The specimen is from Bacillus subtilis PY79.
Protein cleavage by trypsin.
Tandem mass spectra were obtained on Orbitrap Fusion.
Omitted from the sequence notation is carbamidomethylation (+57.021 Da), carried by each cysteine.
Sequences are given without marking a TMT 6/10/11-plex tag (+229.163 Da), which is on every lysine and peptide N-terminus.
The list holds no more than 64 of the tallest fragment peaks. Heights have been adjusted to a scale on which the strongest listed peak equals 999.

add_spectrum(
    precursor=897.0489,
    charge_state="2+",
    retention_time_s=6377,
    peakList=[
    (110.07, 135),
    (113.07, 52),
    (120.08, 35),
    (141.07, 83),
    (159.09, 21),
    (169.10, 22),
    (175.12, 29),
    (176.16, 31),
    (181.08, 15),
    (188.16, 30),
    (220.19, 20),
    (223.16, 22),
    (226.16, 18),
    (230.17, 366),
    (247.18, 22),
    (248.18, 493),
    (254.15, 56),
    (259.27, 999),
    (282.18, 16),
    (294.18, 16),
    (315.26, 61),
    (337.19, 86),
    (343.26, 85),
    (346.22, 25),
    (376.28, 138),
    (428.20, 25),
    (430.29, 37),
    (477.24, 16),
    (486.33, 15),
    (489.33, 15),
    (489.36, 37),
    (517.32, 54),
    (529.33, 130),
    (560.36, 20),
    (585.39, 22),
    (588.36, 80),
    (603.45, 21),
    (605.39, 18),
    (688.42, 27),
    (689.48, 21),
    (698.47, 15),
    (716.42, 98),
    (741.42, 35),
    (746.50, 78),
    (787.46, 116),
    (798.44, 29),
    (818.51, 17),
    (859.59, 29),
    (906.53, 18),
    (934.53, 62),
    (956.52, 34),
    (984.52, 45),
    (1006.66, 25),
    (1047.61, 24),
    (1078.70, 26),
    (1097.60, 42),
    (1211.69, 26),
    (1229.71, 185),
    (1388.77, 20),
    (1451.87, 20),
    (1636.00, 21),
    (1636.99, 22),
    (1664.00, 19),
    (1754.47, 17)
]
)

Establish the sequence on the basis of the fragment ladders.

Precursor m/z 897.0489, charge 2+, neutral mass 1792.083 Da.

With water plus a proton (19.018) as the starting point, the y ladder from the C-terminus reads:
y1 376.28: +357.26 = K(+229.16)
y2 489.36: +113.08 = L/I
y4 689.48: +200.12 = a mass that would fit L/I + S, or T + V
y5 746.50: +57.02 = G
y6 859.59: +113.09 = L/I
y7 1006.66: +147.07 = F
Going from the last y ion to the whole peptide (MH+): 786.43 = a stretch of undetermined residues

The b ions, taken from the N-terminus, build up from a proton (1.007):
b1 343.26: +342.25 = L/I with the terminal +229.16
b2 430.29: +87.03 = S
b3 517.32: +87.03 = S
b4 588.36: +71.04 = A
b5 716.42: +128.06 = Q
b6 787.46: +71.04 = A
b7 934.53: +147.07 = F
b8 1047.61: +113.08 = L/I

Combined: LSSAQAFLG(200.12 Da)LK. These steps give only the mass of each gap. Leu and Ile weigh the same, so both are written L.

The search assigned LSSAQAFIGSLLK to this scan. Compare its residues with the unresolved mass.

SL weighs 200.116, for the gap of 200.12.
Peptide mass: 1792.086 Da (calculated).

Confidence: almost certain, 99%
Fragment matches: 376.28 y1+, 489.36 y2+, 689.48 y4+, 746.50 y5+, 859.59 y6+, 1006.66 y7+, 343.26 b1+, 430.29 b2+, 517.32 b3+, 588.36 b4+, 716.42 b5+, 787.46 b6+, 934.53 b7+, 1047.61 b8+, 315.26 a1+, 489.33 a3+, 560.36 a4+, 688.42 a5+, 906.53 a7+, 120.08 Imm-F, 230.17 intact tag